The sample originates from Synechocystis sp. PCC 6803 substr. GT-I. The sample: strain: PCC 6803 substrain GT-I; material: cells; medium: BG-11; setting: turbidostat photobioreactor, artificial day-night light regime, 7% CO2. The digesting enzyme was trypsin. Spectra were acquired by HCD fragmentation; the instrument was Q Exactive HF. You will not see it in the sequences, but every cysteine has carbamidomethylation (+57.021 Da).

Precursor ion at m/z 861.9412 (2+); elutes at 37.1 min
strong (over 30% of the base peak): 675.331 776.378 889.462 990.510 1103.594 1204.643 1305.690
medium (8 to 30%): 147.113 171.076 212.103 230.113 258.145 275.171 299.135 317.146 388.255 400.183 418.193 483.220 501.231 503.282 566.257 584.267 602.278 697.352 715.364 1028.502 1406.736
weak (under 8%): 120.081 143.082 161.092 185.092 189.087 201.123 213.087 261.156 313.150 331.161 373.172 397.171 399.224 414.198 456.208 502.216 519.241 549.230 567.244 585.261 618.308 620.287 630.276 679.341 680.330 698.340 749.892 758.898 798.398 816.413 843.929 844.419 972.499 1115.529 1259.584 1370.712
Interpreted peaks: 147.11 = y1; 161.09 = a2; 171.08 = b2-H2O; 189.09 = b2; 212.10 = int TQ-H2O; 230.11 = int TQ; 258.15 = y2-NH3; 275.17 = y2; 299.14 = b3-H2O; 313.15 = int TQT-H2O; 317.15 = b3; 331.16 = int TQT; 388.26 = y3; 400.18 = b4-H2O; 418.19 = b4; 501.23 = b5-H2O; 502.22 = b5-NH3; 503.28 = y4; 519.24 = b5; 602.28 = b6-H2O; 618.31 = y5; 620.29 = b6; 675.33 = y6; 715.36 = b7-H2O; 758.90 = y14-H2O^2; 776.38 = y7; 816.41 = b8-H2O; 889.46 = y8; 972.50 = y9-H2O; 990.51 = y9; 1103.59 = y10; 1204.64 = y11; 1305.69 = y12; 1406.74 = y13
Candidate: STQTTTITLTGDDLQK
How sure: confident, 99%
Competing matches: none
Modified residues: none
Chemical formula: C71H123N19O30
Theoretical neutral mass: 1721.8683 Da
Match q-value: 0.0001
Protein: Slr1275 protein (slr1275, P74187)
Residues: 19-34
Taxon: Synechocystis sp.
Order not fixed by the main ion series: S1-T2